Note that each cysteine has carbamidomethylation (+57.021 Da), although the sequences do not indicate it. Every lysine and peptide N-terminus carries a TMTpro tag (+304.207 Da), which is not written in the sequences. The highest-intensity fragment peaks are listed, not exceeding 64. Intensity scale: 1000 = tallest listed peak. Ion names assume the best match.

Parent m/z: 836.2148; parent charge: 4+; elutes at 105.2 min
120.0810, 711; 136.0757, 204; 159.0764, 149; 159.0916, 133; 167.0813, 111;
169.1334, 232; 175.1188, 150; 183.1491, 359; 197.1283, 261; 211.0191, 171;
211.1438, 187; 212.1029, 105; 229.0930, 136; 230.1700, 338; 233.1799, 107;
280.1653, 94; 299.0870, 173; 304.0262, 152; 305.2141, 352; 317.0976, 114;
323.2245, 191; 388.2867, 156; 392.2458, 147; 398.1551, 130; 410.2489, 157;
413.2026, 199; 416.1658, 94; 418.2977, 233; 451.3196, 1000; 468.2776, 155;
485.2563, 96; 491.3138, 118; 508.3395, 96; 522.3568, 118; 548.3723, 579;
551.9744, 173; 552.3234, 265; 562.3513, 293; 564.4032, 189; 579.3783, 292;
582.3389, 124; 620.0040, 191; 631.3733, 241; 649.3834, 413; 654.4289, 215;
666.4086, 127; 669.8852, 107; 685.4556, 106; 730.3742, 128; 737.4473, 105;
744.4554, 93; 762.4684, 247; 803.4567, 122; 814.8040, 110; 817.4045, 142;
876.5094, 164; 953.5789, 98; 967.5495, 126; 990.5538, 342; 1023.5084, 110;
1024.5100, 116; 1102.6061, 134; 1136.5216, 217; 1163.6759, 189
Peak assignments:
ion	m/z
immonium F	120.0810
GGN internal	229.0930
cleaved tag	305.2141
b1	392.2458
PISD internal	413.2026
y1	451.3196
b2	491.3138
y2	522.3568
b3	562.3513
y3	579.3783
b4-H2O	631.3733
b4	649.3834
y4	666.4086
y5	737.4473
b5-H2O	744.4554
b5	762.4684
b7	876.5094
y7-CH4SO	967.5495
b8	990.5538
y9-CH4SO	1163.6759
Candidate sequences:
* SVASIGGNIITASPISDLNPVFM(+15.99)ASGAK (confidence 90%)
Calculated monoisotopic mass: 3340.8198 Da
Mass error: +3.1 ppm
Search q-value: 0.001
Source protein: Xanthine dehydrogenase/oxidase (Xdh, P22985)
Location: 343-370
Precursor neutral mass: 3340.830 Da

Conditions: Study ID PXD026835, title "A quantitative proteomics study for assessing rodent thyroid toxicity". The sample is from Rattus norvegicus. The sample: strain: Wistar (RjHan:WI), male; material: liver; fraction: 1. For digestion, trypsin was used. MS/MS on Q Exactive HF, fragmentation by HCD.